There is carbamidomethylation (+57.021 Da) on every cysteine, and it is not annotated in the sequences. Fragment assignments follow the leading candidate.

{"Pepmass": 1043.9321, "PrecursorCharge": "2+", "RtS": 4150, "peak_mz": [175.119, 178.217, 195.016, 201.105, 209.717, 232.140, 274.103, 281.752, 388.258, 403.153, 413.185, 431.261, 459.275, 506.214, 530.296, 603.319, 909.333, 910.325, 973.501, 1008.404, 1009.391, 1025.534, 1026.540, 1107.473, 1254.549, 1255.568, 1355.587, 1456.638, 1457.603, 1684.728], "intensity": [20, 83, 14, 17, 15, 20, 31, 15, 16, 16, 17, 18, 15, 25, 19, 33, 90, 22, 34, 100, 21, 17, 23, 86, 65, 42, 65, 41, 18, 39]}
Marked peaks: 175.119 -> y1; 274.103 -> b3; 403.153 -> b4; 506.214 -> y4; 909.333 -> y7; 1008.404 -> y8; 1107.473 -> y9; 1254.549 -> y10; 1355.587 -> y11; 1456.638 -> y12; 1684.728 -> y14
Best candidate: SADEPMTTFVVCNECGNR
Chance of being right: 99%
Modified residues: only the fixed ones | Molecular formula: C83H131N25O32S3 | Bonds covered: 10 of 17 | Organism: Homo sapiens

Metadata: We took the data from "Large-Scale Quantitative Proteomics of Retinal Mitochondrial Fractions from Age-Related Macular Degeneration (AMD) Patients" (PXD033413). The sample was sourced from Homo sapiens. Conditions of this sample: material: retinal pigment epithelium, organelle-enriched fraction; clinical group: early AMD (Minnesota Grading System stage 2). Protein digestion was performed with trypsin. Note that the instrument was Orbitrap Fusion Lumos.